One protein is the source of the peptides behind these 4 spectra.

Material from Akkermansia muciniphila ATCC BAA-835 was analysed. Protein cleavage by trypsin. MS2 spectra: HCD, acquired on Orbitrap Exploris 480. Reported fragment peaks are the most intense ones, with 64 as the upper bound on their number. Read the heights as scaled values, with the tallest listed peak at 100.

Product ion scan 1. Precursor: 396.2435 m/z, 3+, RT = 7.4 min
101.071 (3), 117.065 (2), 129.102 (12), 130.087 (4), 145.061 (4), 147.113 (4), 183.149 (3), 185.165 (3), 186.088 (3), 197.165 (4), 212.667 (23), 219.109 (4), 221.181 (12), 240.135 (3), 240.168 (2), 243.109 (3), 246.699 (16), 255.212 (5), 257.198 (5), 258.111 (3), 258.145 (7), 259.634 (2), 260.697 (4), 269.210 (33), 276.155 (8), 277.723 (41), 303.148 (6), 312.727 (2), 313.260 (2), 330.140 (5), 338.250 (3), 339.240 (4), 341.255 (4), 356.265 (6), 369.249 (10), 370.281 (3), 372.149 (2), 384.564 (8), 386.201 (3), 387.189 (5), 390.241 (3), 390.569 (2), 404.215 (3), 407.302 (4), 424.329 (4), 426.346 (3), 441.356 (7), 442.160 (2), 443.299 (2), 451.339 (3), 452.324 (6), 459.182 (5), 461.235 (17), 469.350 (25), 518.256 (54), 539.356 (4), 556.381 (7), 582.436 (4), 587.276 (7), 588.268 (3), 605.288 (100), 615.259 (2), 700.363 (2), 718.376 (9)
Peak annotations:
y1 147.113
y2 276.155
y3 404.215
y4 461.235
y5 518.256
y5++ 259.634
y6 605.288
y6++ 303.148
y7 718.376
b2 257.198
b2++ 129.102
b3 356.265
b4 469.350
b5 582.436
y1-NH3 130.087
y2-H2O 258.145
y3-H2O 386.201
y3-NH3 387.189
y6-H2O 587.276
y6-NH3 588.268
y7-H2O 700.363
b2-NH3 240.168
b3-NH3 339.240
b4-H2O 451.339
b4-NH3 452.324
a4 441.356
parent-H2O+++ 390.241
parent-NH3+++ 390.569
internal SG-CO 117.065
internal SG 145.061
internal GQ 186.088
internal GGQ 243.109
internal QE 258.111
internal SGGQ 330.140
internal KVI 341.255
internal GGQE 372.149
Imm-Q 101.071
Suggested sequence: KKVILSGGQEK - 99%

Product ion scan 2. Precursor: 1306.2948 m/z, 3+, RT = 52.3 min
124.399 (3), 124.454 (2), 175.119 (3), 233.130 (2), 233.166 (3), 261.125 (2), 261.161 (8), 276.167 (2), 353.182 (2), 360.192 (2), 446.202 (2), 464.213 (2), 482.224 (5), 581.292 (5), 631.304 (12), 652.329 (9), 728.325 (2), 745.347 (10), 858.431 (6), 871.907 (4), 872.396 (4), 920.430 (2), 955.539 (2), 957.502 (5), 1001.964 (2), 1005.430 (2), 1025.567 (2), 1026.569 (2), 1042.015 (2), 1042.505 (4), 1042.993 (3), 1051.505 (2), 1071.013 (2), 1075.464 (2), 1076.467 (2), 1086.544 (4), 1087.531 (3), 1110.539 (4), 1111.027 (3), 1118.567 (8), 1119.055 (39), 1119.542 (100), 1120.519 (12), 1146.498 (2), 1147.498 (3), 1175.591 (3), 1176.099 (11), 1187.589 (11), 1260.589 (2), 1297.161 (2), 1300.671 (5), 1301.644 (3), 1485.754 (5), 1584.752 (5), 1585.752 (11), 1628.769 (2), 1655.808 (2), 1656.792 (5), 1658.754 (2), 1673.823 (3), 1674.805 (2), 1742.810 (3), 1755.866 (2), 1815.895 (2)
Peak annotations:
y1 175.119
y2 276.167
y5 631.304
y6 745.347
y7 858.431
y8 957.502
y9 1086.544
y10 1187.589
y11 1300.671
y13 1485.754
y15 1673.823
y17 1815.895
b13 1628.769
b14 1742.810
b14++ 871.907
b15++ 920.430
b16++ 1001.964
b17++ 1051.505
y6-NH3 728.325
y15-H2O 1655.808
y15-NH3 1656.792
b6-H2O 652.329
b17-H2O++ 1042.505
b17-NH3++ 1042.993
internal PYV 360.192
Suggested sequence: QGELLEEYREAFYNPYVAAGMGQITEVINPEETR - 99%

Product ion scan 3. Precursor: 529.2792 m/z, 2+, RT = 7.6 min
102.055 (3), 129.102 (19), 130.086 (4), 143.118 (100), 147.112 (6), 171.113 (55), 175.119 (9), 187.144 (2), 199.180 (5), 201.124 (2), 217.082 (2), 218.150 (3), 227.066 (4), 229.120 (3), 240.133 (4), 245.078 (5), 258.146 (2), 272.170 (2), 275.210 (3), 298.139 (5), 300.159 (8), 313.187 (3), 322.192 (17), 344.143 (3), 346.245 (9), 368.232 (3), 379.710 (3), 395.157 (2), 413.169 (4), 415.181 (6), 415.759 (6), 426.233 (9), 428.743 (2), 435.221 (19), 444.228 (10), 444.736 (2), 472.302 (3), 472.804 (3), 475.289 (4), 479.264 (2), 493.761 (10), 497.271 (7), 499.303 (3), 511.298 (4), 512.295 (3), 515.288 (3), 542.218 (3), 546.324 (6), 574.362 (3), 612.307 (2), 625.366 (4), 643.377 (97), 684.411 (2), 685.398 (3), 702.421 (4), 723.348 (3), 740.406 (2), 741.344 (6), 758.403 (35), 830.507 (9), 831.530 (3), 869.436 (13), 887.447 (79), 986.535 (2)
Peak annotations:
y1 147.112
y2 218.150
y3 346.245
y4 475.289
y5 546.324
y6 643.377
y6++ 322.192
y7 758.403
y7++ 379.710
y8 887.447
y8++ 444.228
y9++ 493.761
b2 171.113
b3 300.159
b4 415.181
y1-H2O 129.102
y1-NH3 130.086
y2-NH3 201.124
y6-H2O 625.366
y6-H2O++ 313.187
y8-H2O 869.436
y8-H2O++ 435.221
a2 143.118
internal ED-CO 217.082
internal ED-H2O 227.066
internal VE 229.120
internal EK-H2O 240.133
internal ED 245.078
internal EK 258.146
internal PAE 298.139
internal VED 344.143
internal EDPA 413.169
internal PAEK 426.233
internal PAEKA 497.271
Imm-E 102.055
Suggested sequence: AVEDPAEKAK - 99%

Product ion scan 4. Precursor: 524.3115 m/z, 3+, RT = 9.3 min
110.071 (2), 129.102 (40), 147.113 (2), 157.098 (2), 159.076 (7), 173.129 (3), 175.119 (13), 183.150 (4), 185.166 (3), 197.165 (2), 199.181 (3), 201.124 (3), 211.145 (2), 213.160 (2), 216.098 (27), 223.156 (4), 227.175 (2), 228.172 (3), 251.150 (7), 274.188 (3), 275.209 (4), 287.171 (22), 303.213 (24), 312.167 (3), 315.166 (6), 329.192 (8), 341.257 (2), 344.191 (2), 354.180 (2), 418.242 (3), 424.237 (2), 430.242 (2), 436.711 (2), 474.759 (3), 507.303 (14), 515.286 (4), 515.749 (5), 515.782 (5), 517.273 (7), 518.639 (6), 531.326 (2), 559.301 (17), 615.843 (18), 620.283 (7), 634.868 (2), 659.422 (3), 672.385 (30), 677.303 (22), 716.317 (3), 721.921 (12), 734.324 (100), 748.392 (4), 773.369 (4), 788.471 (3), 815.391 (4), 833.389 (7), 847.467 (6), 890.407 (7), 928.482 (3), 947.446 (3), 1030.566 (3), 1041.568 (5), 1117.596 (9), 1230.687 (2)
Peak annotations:
y1 175.119
y2 303.213
y3 418.242
y4 531.326
y5 659.422
y6 788.471
y9 1030.566
y9++ 515.782
y10 1117.596
y10++ 559.301
y11 1230.687
y11++ 615.843
y12++ 672.385
y13++ 721.921
b2 228.172
b3 341.257
b12++ 634.868
b2-NH3 211.145
parent-NH3+++ 518.639
Suggested sequence: KVILSGGQEKIDKR - 90%
Probable second peptide in the scan: TGGVGGCSTPGR (2+, m/z 524.75): b2 159.076, b3 216.098, b4 315.166, y3 329.192, y4 430.242, y5 517.273, y6 620.283, y7 677.303, y8 734.324, y9 833.389

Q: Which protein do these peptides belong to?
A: Carboxyl transferase (Amuc_0201, B2UM96).

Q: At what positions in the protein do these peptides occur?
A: KKVILSGGQEK (16-26), KVILSGGQEKIDKR (17-30), AVEDPAEKAK (450-459), QGELLEEYREAFYNPYVAAGMGQITEVINPEETR (461-494).

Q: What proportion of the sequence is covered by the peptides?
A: The protein has 521 residues and they cover 59 of them (11%).